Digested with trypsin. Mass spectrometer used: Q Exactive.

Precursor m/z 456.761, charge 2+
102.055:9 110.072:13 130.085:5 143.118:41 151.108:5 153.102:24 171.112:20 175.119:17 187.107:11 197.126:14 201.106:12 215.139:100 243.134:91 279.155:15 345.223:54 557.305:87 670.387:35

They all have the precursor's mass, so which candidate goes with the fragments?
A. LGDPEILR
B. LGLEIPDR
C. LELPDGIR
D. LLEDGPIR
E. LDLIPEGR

Answer C: LELPDGIR. A count of matched b and y ions gives 2 for A, 2 for B, 6 for C, 3 for D and 1 for E.

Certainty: high
Ion assignments: y1 = 175.119, y3 = 345.223, y5 = 557.305, y5^2 = 279.155, y6 = 670.387, b2 = 243.134, a2 = 215.139, internal GI-28 = 143.118, internal GI = 171.112, Imm-E = 102.055